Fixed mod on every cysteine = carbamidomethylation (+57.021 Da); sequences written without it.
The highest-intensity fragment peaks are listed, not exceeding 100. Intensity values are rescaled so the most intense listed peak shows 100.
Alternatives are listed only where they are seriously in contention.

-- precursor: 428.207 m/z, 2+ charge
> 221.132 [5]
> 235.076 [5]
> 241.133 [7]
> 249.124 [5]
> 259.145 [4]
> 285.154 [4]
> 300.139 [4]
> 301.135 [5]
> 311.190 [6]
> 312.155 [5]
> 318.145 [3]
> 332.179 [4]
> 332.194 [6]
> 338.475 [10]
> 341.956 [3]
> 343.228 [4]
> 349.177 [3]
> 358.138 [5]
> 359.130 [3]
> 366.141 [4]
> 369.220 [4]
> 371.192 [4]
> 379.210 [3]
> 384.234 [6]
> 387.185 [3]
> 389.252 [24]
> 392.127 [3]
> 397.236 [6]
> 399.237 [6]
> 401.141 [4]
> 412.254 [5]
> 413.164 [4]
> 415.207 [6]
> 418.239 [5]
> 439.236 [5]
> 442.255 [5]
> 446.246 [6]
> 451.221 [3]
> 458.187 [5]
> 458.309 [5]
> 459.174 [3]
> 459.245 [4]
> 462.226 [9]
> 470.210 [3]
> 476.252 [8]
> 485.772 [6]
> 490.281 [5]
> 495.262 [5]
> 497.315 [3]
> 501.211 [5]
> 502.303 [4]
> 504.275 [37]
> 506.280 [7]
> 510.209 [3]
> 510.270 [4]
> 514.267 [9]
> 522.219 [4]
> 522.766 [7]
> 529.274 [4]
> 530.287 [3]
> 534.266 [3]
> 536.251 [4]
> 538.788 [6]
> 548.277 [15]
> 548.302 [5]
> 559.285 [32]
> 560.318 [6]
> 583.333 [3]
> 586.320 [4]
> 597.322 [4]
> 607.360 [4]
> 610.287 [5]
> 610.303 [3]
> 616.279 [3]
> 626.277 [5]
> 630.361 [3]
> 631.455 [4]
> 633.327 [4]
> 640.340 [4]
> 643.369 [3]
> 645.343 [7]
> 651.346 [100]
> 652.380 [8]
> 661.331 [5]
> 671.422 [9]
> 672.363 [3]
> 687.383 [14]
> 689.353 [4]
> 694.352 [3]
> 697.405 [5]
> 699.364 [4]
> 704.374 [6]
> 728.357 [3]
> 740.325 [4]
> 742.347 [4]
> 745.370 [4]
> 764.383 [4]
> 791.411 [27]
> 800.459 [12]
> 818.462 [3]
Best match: GM(+15.99)FDLTR (high)
Elemental formula: C36H58N10O12S
Matched intensity: 24%
Backbone bonds with an ion: 3 of 6
Protein's organism: Brucella abortus
Stretches of unproven order: G1-M2, L5-R7
Matched peaks: 389.252 -> y3, 504.275 -> y4, 651.346 -> y5, 259.145 -> y2-NH3, 633.327 -> y5-H2O

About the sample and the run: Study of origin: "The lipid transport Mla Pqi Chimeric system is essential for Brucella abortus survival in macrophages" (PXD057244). Organism of origin: Brucella abortus. Conditions of this sample: material: cell lysate; extract: Strep-tag affinity pull-down of MpcA (MagStrep XT beads). Proteolysis was carried out with trypsin. The peptides were measured on timsTOF Pro.